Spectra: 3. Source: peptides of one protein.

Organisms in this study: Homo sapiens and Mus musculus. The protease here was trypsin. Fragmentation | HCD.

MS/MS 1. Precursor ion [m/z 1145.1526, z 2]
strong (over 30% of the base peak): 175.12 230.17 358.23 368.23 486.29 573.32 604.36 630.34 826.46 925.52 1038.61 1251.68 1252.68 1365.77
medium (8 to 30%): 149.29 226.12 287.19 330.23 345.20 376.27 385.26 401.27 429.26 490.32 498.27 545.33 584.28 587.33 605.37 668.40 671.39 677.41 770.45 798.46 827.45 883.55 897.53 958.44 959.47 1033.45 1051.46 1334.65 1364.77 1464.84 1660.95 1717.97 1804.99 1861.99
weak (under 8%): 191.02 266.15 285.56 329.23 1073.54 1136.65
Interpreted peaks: 230.17 whole tag; 1252.68 y12 M+1; 1251.68 y12; 826.46 b8; 925.52 b9; 1038.61 b10; 630.34 b6; 358.23 b2; 486.29 b4; 175.12 y1; 573.32 b5; 368.23 y3-NH3; 1365.77 y13 M+1; 429.26 b3; 385.26 y3; 1364.77 y13; 668.40 y6; 798.46 a8; 330.23 a2; 545.33 a5; 287.19 b1; 897.53 a9; 401.27 a3; 226.12 int PAG
What it could be: {"[+229.1629]-GAAGSGPVVLPAGMINPSVPIR": "99%"}

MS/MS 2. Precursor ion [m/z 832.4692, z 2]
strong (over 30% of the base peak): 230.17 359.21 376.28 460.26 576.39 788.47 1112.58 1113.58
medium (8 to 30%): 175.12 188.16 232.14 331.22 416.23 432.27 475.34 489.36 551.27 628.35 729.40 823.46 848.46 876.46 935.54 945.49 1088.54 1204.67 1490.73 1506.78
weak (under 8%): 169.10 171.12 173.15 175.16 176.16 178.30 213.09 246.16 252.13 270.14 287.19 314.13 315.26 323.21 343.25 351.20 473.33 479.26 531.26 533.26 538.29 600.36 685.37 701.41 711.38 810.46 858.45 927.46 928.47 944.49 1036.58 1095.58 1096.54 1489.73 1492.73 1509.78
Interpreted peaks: 230.17 whole tag; 376.28 y1; 788.47 y5; 359.21 b1; 576.39 y3; 460.26 b2; 729.40 b5; 331.22 a1; 1204.67 y9; 876.46 b6; 475.34 y2; 432.27 a2; 935.54 y6; 628.35 b4; 823.46 precursor-H2O++; 1088.54 b8; 600.36 a4; 252.13 int TPA-H2O; 711.38 b5-H2O; 1036.58 y7; 858.45 b6-H2O; 270.14 int TPA; 314.13 int PDT; 169.10 int PA; 213.09 int PD
What it could be: {"[+229.1629]-ETPATFPDTVK[+229.1629]": "99%"}

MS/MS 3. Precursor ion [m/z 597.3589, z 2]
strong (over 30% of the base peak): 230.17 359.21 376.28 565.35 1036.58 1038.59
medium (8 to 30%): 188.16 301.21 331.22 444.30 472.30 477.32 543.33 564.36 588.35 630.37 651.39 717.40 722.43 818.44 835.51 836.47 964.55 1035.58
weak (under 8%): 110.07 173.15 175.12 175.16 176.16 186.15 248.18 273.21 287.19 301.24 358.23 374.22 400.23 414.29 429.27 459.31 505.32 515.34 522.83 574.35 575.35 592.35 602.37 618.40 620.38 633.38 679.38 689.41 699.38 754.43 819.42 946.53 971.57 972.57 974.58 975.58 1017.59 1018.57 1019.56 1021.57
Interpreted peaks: 230.17 whole tag; 359.21 b1; 376.28 y1; 477.32 y2; 472.30 b2; 651.39 y4; 331.22 a1; 835.51 y6; 722.43 y5; 543.33 b3; 717.40 b5; 630.37 b4; 564.36 y3; 588.35 precursor-H2O++; 444.30 a2; 515.34 a3; 602.37 a4; 459.31 y2-H2O; 699.38 b5-H2O; 689.41 a5; 633.38 y4-H2O
What it could be: {"[+229.1629]-ELASSTK[+229.1629]": "99%"}

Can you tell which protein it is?
Neurobeachin (Nbea, Q9EPN1, Mus musculus).